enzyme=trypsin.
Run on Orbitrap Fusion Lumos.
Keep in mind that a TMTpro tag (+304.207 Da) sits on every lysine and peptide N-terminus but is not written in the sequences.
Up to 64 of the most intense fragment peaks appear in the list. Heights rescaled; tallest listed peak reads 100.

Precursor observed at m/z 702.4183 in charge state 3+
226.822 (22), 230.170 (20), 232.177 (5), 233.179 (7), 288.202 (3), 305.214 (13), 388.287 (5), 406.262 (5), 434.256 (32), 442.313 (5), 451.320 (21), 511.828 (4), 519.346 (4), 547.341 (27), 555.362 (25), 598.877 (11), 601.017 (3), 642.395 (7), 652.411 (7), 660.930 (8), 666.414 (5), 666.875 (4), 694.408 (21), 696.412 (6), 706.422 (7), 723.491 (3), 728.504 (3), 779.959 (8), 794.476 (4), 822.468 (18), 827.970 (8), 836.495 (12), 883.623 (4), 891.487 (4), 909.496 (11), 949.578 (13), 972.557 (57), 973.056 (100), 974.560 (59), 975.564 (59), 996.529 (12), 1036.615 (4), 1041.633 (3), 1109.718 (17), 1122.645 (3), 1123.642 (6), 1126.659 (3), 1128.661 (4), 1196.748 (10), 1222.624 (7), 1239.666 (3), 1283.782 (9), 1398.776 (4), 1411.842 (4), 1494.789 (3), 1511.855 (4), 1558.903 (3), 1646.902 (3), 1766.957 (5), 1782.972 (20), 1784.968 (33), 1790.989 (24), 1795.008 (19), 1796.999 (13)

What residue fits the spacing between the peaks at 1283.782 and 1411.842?
Here the gap is 128.060, a match for glutamine (Q) with its residue mass of 128.059.

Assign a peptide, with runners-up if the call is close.
ELFQSSPEKK
Est. probability: 0.99
Other possibilities: -

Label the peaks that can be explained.
305.21 [cleaved tag], 406.26 [a1+], 434.26 [b1+], 442.31 [y2++], 451.32 [y1+], 519.35 [a2+], 547.34 [b2+], 555.36 [y4++], 598.88 [y5++], 642.40 [y6++], 666.41 [a3+], 694.41 [b3+], 696.41 [precursor-H2O+++], 706.42 [y7++], 779.96 [y8++], 794.48 [a4+], 822.47 [b4+], 827.97 [b9++], 836.50 [y9++], 883.62 [y2+], 891.49 [b5-H2O+], 909.50 [b5+], 996.53 [b6+], 1109.72 [y4+], 1196.75 [y5+], 1222.62 [b8+], 1283.78 [y6+], 1411.84 [y7+], 1558.90 [y8+]

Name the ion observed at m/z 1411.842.
m/z 1411.842 corresponds to y7+, i.e. the last 7 residues (QSSPEKK), charge 1+.